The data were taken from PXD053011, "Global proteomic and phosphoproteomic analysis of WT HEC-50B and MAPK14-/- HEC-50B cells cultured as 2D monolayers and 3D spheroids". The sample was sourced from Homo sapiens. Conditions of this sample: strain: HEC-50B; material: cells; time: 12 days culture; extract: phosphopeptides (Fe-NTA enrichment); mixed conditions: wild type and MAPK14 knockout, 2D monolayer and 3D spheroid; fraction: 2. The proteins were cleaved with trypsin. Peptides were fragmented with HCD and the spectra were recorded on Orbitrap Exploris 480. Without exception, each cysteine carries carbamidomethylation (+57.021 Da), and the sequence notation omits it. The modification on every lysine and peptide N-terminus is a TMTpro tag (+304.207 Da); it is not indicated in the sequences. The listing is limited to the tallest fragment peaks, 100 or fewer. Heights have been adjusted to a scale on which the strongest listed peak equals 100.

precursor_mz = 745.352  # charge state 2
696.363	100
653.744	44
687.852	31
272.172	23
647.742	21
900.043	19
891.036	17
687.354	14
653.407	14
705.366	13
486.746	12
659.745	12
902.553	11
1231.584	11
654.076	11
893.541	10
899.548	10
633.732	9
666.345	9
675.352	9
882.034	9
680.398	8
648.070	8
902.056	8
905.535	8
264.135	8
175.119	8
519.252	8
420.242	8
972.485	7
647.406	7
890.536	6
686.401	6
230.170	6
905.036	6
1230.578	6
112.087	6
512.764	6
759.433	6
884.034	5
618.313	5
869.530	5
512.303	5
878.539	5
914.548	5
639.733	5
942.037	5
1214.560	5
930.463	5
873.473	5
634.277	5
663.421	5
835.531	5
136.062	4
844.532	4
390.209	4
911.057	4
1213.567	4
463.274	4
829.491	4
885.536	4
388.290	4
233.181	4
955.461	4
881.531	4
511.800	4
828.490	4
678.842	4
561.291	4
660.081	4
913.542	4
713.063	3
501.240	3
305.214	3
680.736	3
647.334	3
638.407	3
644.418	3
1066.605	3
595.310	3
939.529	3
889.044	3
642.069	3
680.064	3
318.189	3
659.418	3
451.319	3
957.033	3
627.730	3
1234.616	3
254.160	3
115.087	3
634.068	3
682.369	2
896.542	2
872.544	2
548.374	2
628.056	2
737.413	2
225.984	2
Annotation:
- Imm-R-NH3, 112.09
- y1, 175.12
- tag ion, 305.21
- y3, 390.21
- b1, 420.24
- y8-H3PO4++, 486.75
- y4-H2O, 501.24
- y4, 519.25
- y5, 634.28
- prec-H3PO4++, 696.36
- b5-H3PO4, 873.47
- y8-H3PO4, 972.49
Call: DS(+79.97)LRDESQR (near certain, 99%)
PTMs: phosphorylation on S2; Theoretical neutral mass: 1488.6894 Da; Intensity explained: 22%; Bond coverage: 5 of 8; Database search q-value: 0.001; Protein: Coiled-coil domain-containing protein 43 (CCDC43, Q96MW1); Position in protein: 182-190; Neutral mass: 1488.689 Da